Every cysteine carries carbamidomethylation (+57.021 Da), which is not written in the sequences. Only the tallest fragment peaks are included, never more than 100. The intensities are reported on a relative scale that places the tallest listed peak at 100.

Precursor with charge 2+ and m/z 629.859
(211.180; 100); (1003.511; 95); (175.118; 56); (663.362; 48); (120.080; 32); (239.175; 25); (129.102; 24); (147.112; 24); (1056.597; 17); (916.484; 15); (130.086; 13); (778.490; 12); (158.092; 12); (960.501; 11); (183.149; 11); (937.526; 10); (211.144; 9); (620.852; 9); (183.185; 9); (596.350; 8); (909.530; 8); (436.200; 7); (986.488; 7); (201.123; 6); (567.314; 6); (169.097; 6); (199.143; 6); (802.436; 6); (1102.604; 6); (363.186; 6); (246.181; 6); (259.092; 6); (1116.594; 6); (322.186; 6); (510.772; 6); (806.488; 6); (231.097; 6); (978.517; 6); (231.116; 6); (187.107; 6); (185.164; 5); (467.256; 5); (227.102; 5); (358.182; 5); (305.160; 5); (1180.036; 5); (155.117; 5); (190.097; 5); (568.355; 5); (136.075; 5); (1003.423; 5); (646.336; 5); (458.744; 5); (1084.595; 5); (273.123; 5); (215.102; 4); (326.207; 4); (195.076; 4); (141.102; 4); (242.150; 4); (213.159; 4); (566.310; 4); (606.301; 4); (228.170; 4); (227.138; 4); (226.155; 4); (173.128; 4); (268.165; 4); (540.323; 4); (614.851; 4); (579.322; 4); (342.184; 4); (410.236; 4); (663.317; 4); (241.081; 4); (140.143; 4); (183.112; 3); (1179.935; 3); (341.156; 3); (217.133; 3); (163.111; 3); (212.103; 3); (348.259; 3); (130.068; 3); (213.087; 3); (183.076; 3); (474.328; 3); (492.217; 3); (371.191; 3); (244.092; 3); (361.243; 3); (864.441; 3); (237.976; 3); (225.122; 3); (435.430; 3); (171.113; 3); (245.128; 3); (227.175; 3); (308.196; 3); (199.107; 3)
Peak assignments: 175.118 y1; 322.186 y2; 566.310 y4; 663.362 y5; 410.236 y6^2; 467.256 y7^2; 510.772 y8^2; 567.314 y9^2; 239.175 b2; 326.207 b3; 596.350 b5; 806.488 b7; 937.526 b8; 1084.595 b9; 158.092 y1-NH3; 305.160 y2-NH3; 436.200 y3-NH3; 646.336 y5-NH3; 802.436 y6-NH3; 916.484 y7-NH3; 458.744 y7-NH3^2; 1003.511 y8-NH3; 1116.594 y9-NH3; 308.196 b3-H2O; 579.322 b5-NH3; 211.180 a2; 568.355 a5; 778.490 a7; 909.530 a8; 1056.597 a9; 620.852 prec-H2O^2; 173.128 internal-LS-CO; 183.112 internal-LS-H2O; 183.149 internal-PI-CO; 201.123 internal-LS; 211.144 internal-PI; 342.184 internal-PIM; 358.182 internal-SNR; 120.080 imm(F)
Likeliest peptide: (+26)-VLSNRPIMFR 0.90
Calculated monoisotopic mass: 1257.7016 Da
Bond coverage: 9 of 9
Source protein: Ras GTPase-activating protein-binding protein 1 (G3BP1, Q13283)
Protein positions: 394-403
Precursor neutral mass: 1257.703 Da
Residues the ladder does not order: none

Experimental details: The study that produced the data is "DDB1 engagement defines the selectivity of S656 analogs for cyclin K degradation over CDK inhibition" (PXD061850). Material from Homo sapiens was analysed. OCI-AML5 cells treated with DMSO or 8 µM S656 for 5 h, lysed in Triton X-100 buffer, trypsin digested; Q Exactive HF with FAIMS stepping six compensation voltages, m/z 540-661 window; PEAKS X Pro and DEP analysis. Experimental condition: strain: OCI-AML5; material: cells. Proteolysis: trypsin. Instrument: Q Exactive HF; fragmentation: HCD.